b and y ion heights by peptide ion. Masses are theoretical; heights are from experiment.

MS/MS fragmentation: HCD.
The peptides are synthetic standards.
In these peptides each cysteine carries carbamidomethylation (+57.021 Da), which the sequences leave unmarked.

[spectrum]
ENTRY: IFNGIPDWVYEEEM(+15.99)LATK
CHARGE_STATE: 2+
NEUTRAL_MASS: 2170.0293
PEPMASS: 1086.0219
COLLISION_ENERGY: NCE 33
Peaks
432.224: 1.00 <b(4)> | 1626.736: 0.33 <y(13)> | 261.160: 0.32 <b(2)> | 1129.508: 0.30 <y(9)> | 1228.577: 0.13 <y(10)> |
375.203: 0.12 <b(3)> | 579.317: 0.11 <y(5)> | 708.360: 0.10 <y(6)> | 966.445: 0.10 <y(8)> | 545.308: 0.09 <b(5)> |
837.402: 0.09 <y(7)> | 1414.656: 0.08 <y(11)> | 813.871: 0.06 <y(13)++> | 319.198: 0.05 <y(3)> | 432.282: 0.05 <y(4)> |
248.160: 0.03 <y(2)> | 147.113: 0.02 <y(1)>

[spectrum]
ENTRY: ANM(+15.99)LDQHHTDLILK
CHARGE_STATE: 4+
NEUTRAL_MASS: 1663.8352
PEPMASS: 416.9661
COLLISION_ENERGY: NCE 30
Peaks
147.113: 1.00 <y(1)> | 260.197: 0.69 <y(2)> | 610.325: 0.39 <y(10)++> | 666.867: 0.29 <y(11)++> | 373.281: 0.23 <y(3)> |
702.440: 0.21 <y(6)> | 186.087: 0.20 <b(2)> | 590.246: 0.19 <b(10)++> | 839.499: 0.16 <y(7)> | 420.253: 0.15 <y(7)++> |
486.365: 0.15 <y(4)> | 488.782: 0.14 <y(8)++> | 552.812: 0.11 <y(9)++> | 601.392: 0.11 <y(5)> | 646.788: 0.07 <b(11)++> |
333.123: 0.06 <b(3)> | 407.219: 0.06 <y(10)+++> | 740.385: 0.05 <y(12)++> | 187.144: 0.04 <y(3)++>

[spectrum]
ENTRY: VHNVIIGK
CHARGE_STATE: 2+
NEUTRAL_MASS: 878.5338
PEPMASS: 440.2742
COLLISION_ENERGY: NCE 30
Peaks
390.740: 1.00 <y(7)++> | 147.113: 0.52 <y(1)> | 237.135: 0.42 <b(2)> | 643.414: 0.41 <y(6)> | 204.134: 0.32 <y(2)> |
450.246: 0.22 <b(4)> | 317.218: 0.19 <y(3)> | 351.178: 0.16 <b(3)> | 563.330: 0.15 <b(5)> | 430.302: 0.10 <y(4)>

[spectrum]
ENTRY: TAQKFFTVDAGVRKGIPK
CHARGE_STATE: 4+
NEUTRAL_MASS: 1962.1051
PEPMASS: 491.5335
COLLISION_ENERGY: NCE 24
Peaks
520.814: 1.00 <y(10)++> | 597.681: 0.78 <y(16)+++> | 621.360: 0.72 <y(17)+++> | 570.348: 0.55 <y(11)++> | 620.872: 0.50 <y(12)++> |
173.092: 0.42 <b(2)> | 463.301: 0.35 <y(9)++> | 554.995: 0.14 <y(15)+++> | 414.251: 0.12 <y(12)+++> | 244.166: 0.12 <y(2)> |
380.568: 0.12 <y(11)+++> | 412.719: 0.11 <b(7)++> | 767.941: 0.10 <y(14)++> | 824.430: 0.10 <b(7)> | 694.406: 0.09 <y(13)++> |
427.782: 0.09 <y(8)++> | 576.314: 0.08 <b(5)> | 723.382: 0.07 <b(6)> | 362.195: 0.06 <b(6)++> | 519.766: 0.06 <b(9)++> |
347.545: 0.05 <y(10)+++> | 512.296: 0.04 <y(14)+++> | 147.113: 0.04 <y(1)> | 462.253: 0.04 <b(8)++> | 301.151: 0.03 <b(3)> |
429.246: 0.03 <b(4)> | 288.661: 0.02 <b(5)++> | 606.340: 0.02 <b(17)+++> | 309.203: 0.02 <y(9)+++> | 573.990: 0.01 <b(16)+++> |
831.988: 0.01 <y(15)++>

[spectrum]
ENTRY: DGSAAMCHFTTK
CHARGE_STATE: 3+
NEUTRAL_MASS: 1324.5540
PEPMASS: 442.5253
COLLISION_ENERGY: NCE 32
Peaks
498.225: 1.00 <y(8)++> | 793.366: 0.80 <y(6)> | 462.707: 0.62 <y(7)++> | 173.056: 0.55 <b(2)> | 633.336: 0.49 <y(5)> |
397.187: 0.44 <y(6)++> | 496.277: 0.44 <y(4)> | 924.407: 0.41 <y(7)> | 147.113: 0.41 <y(1)> | 533.744: 0.37 <y(9)++> |
349.208: 0.32 <y(3)> | 248.160: 0.30 <y(2)> | 995.444: 0.26 <y(8)> | 605.771: 0.23 <y(11)++> | 577.260: 0.16 <y(10)++> |
260.088: 0.12 <b(3)> | 317.171: 0.10 <y(5)++> | 1066.481: 0.03 <y(9)> | 402.162: 0.03 <b(5)> | 331.125: 0.03 <b(4)>

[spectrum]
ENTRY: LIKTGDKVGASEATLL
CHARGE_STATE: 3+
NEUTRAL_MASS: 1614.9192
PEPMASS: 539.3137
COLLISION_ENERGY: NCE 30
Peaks
132.102: 1.00 <y(1)> | 686.378: 0.51 <b(14)++> | 245.186: 0.36 <y(2)> | 635.854: 0.33 <b(13)++> | 227.175: 0.25 <b(2)> |
600.335: 0.21 <b(12)++> | 742.920: 0.11 <b(15)++> | 628.366: 0.09 <b(6)> | 855.530: 0.08 <b(8)> | 456.318: 0.07 <b(4)> |
756.461: 0.07 <b(7)> | 355.270: 0.06 <b(3)> | 983.588: 0.05 <b(10)> | 1270.700: 0.03 <b(13)> | 633.345: 0.03 <y(6)> |
535.814: 0.02 <b(11)++> | 1070.620: 0.02 <b(11)> | 1371.748: 0.02 <b(14)> | 912.551: 0.02 <b(9)> | 1199.663: 0.02 <b(12)>

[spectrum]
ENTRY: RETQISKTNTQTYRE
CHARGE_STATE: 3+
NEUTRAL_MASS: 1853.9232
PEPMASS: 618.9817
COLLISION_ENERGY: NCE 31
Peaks
628.341: 1.00 <b(5)> | 715.373: 0.95 <b(6)> | 1012.469: 0.93 <y(8)> | 911.422: 0.85 <y(7)> | 797.379: 0.76 <y(6)> |
515.257: 0.69 <b(4)> | 696.331: 0.68 <y(5)> | 568.273: 0.67 <y(4)> | 843.468: 0.56 <b(7)> | 472.762: 0.55 <b(8)++> |
529.783: 0.31 <b(9)++> | 570.786: 0.27 <y(9)++> | 467.225: 0.22 <y(3)> | 614.302: 0.19 <y(10)++> | 148.060: 0.15 <y(1)> |
358.190: 0.15 <b(6)++> | 1140.564: 0.14 <y(9)> | 580.307: 0.14 <b(10)++> | 1227.596: 0.12 <y(10)> | 304.162: 0.11 <y(2)> |
644.336: 0.11 <b(11)++> | 506.738: 0.08 <y(8)++> | 422.238: 0.08 <b(7)++> | 399.193: 0.07 <y(6)++> | 387.199: 0.06 <b(3)> |
944.516: 0.06 <b(8)> | 286.151: 0.05 <b(2)> | 785.397: 0.05 <y(13)++> | 314.674: 0.04 <b(5)++> | 849.918: 0.04 <y(14)++> |
776.392: 0.04 <b(13)++> | 258.132: 0.03 <b(4)++>

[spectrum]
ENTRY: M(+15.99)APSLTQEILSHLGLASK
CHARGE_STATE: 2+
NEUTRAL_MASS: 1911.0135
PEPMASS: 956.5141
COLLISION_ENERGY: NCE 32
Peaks
847.478: 1.00 <y(16)++> | 1396.779: 0.54 <y(13)> | 925.547: 0.47 <y(9)> | 812.462: 0.42 <y(8)> | 219.080: 0.34 <b(2)> |
475.287: 0.28 <y(5)> | 725.430: 0.25 <y(7)> | 147.113: 0.24 <y(1)> | 1038.631: 0.23 <y(10)> | 588.372: 0.22 <y(6)> |
1167.673: 0.21 <y(11)> | 1295.732: 0.18 <y(12)> | 234.145: 0.17 <y(2)> | 1693.948: 0.16 <y(16)> | 305.182: 0.14 <y(3)> |
316.133: 0.12 <b(3)> | 617.296: 0.11 <b(6)> | 882.996: 0.11 <y(17)++> | 698.893: 0.09 <y(13)++>

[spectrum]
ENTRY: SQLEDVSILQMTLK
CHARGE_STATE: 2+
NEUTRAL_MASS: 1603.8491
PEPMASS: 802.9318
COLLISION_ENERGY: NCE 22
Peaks
933.544: 1.00 <y(8)> | 216.098: 0.71 <b(2)> | 733.428: 0.49 <y(6)> | 1147.639: 0.45 <y(10)> | 1276.682: 0.45 <y(11)> |
1389.766: 0.42 <y(12)> | 672.320: 0.40 <b(6)> | 329.182: 0.35 <b(3)> | 620.344: 0.29 <y(5)> | 846.512: 0.23 <y(7)> |
1032.612: 0.23 <y(9)> | 458.225: 0.23 <b(4)> | 492.285: 0.23 <y(4)> | 573.251: 0.17 <b(5)> | 695.387: 0.16 <y(12)++> |
361.245: 0.14 <y(3)> | 985.520: 0.11 <b(9)> | 759.352: 0.11 <b(7)> | 872.436: 0.11 <b(8)> | 260.197: 0.09 <y(2)> |
147.113: 0.07 <y(1)> | 1113.579: 0.07 <b(10)> | 1244.619: 0.05 <b(11)> | 1345.667: 0.03 <b(12)>

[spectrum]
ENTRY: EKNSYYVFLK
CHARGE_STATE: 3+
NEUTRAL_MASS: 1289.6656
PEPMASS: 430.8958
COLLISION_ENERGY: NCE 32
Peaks
407.265: 1.00 <y(3)> | 260.197: 0.82 <y(2)> | 506.334: 0.80 <y(4)> | 147.113: 0.73 <y(1)> | 669.397: 0.56 <y(5)> |
622.283: 0.10 <b(5)> | 459.220: 0.08 <b(4)> | 258.145: 0.05 <b(2)> | 372.188: 0.05 <b(3)> | 204.136: 0.04 <y(3)++> |
253.670: 0.04 <y(4)++> | 335.202: 0.02 <y(5)++> | 785.346: 0.02 <b(6)> | 832.460: 0.02 <y(6)> | 581.319: 0.01 <y(9)++>

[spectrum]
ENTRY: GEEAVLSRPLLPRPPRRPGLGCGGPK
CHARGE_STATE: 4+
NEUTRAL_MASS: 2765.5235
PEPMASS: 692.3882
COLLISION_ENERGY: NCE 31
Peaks
187.071: 1.00 <b(2)> | 860.827: 0.77 <y(24)+++> | 817.813: 0.66 <y(23)+++> | 642.372: 0.64 <y(18)+++> | 642.378: 0.64 <b(17)+++> |
841.796: 0.64 <b(24)+++> | 794.134: 0.46 <y(22)+++> | 761.111: 0.43 <y(21)+++> | 316.114: 0.41 <b(3)> | 387.151: 0.39 <b(4)> |
674.867: 0.38 <y(13)++> | 244.166: 0.32 <y(2)> | 147.113: 0.24 <y(1)> | 631.859: 0.23 <b(12)++> | 499.764: 0.21 <y(10)++> |
709.909: 0.20 <b(13)++> | 723.416: 0.17 <y(20)+++> | 694.406: 0.13 <y(19)+++> | 686.336: 0.11 <b(7)> | 486.219: 0.09 <b(5)> |
301.187: 0.08 <y(3)>

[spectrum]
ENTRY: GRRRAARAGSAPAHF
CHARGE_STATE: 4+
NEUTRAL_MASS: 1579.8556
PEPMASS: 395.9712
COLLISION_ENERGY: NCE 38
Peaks
403.234: 1.00 <b(12)+++> | 370.883: 0.60 <b(11)+++> | 555.821: 0.60 <b(11)++> | 426.913: 0.58 <b(13)+++> | 166.086: 0.32 <y(1)> |
303.145: 0.28 <y(2)> | 347.204: 0.26 <b(10)+++> | 520.303: 0.24 <b(10)++> | 639.866: 0.11 <b(13)++> | 318.194: 0.10 <b(9)+++>